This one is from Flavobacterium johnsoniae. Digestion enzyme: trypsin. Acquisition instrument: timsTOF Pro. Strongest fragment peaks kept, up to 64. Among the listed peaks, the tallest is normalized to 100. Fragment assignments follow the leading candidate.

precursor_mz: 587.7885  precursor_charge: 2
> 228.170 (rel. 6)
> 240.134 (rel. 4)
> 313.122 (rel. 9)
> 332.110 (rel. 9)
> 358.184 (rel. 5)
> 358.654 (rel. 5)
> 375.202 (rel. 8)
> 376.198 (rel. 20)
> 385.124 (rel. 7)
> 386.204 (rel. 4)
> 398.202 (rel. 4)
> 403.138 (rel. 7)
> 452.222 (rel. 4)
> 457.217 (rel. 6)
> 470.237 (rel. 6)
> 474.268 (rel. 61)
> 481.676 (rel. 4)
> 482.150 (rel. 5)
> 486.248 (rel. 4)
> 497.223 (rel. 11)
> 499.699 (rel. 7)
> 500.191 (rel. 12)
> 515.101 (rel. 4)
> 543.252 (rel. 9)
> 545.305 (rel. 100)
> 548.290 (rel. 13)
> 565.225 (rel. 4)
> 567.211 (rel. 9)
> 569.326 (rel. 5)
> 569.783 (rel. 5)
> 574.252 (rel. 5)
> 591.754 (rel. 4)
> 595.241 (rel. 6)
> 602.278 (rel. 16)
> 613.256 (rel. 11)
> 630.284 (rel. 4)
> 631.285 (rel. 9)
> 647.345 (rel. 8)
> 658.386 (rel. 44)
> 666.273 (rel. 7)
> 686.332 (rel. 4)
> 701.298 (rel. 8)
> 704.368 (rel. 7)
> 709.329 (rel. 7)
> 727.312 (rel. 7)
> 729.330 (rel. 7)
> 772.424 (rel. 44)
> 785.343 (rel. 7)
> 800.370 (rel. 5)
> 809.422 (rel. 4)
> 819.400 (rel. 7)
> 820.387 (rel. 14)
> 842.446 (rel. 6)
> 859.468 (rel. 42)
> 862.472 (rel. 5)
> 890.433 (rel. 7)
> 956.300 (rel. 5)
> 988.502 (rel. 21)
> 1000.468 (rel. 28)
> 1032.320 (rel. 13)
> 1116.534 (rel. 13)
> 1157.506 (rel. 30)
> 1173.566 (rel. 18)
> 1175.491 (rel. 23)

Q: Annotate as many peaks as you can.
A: 375.20 (y3), 474.27 (y4), 545.31 (y5), 658.39 (y6), 772.42 (y7), 859.47 (y8), 988.50 (y9), 403.14 (b4), 630.28 (b6), 701.30 (b7), 800.37 (b8), 1000.47 (b10), 842.45 (y8-NH3), 486.25 (y9-NH3²⁺), 613.26 (b6-NH3), 602.28 (a6), 332.11 (int. DES), 386.20 (int. SNLA)

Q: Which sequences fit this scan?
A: ADESNLAVAER (99%)

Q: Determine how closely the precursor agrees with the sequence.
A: m/z (calc) = 587.7886; error = -0.1 ppm.

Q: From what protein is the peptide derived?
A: Glutamate synthase (gltD, A0A1J7BRC2), residues 13 to 23; number of other genes with the same peptide: 1.

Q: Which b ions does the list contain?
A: b4, b6, b7, b8 and b10.

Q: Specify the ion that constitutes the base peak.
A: You are looking at y5 at m/z 545.305, which corresponds to the last 5 residues (AVAER), charge 1+.